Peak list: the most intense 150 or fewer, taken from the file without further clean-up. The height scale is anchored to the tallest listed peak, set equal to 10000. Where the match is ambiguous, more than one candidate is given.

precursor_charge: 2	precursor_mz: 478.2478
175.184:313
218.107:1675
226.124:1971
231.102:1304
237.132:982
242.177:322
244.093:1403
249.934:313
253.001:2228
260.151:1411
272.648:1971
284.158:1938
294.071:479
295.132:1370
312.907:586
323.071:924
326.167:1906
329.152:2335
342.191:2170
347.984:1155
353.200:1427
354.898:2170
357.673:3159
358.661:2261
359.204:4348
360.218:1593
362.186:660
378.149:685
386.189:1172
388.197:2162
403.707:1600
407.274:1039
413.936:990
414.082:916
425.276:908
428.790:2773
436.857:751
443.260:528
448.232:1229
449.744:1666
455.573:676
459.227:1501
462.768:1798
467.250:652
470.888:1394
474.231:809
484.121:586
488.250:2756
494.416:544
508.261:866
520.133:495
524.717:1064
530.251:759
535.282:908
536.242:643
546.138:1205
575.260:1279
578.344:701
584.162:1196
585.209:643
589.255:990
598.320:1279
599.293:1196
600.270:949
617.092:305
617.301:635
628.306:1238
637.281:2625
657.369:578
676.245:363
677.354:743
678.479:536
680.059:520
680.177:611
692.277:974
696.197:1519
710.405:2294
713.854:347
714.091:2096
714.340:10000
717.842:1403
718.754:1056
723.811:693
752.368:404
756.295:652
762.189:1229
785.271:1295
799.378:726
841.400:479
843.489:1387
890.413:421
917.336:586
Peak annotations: 357.673 = y6++, 359.204 = y3+, 488.250 = y4+, 600.270 = y5-NH3+, 617.301 = y5+, 714.340 = y6+
Likeliest peptide: LQPEEPSR (probable)
Elemental formula: C40H66N12O15
Calculated monoisotopic mass: 954.4771 Da
Explained intensity: 18%
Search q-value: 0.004
Peptide ends: one end was not made by the enzyme

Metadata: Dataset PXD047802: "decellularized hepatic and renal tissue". The sample was taken from Mus musculus. Protein digestion was performed with trypsin. Acquired on impact II.